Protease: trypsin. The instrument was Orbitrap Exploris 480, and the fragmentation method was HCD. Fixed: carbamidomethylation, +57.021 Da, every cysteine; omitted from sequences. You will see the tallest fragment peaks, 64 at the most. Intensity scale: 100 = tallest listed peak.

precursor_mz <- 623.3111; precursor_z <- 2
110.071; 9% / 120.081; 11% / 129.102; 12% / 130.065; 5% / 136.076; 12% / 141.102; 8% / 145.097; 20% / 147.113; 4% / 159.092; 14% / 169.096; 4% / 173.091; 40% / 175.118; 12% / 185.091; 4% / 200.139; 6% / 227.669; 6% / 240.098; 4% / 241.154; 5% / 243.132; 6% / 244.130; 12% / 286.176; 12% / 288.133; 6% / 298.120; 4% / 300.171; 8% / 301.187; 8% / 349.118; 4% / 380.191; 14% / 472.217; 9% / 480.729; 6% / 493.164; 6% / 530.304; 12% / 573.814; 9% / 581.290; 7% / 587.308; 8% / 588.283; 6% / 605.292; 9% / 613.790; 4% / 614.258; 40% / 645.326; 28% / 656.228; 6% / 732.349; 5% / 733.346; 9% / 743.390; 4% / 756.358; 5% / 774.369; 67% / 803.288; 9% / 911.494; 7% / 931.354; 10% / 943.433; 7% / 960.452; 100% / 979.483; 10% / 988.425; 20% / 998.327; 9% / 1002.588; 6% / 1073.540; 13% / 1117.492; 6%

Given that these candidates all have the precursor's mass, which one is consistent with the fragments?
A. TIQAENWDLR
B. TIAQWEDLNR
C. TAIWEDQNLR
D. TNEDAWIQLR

C

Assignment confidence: confident
Peak labels:
mz,ion
960.452,y7
774.369,y6
173.091,b2
645.326,y5
145.097,a2
159.092,imm(W)
1073.540,y8
530.304,y4
175.118,y1
286.176,b3
472.217,y7-NH3++
300.171,int. IW
943.433,y7-NH3
480.729,y7++
756.358,y6-H2O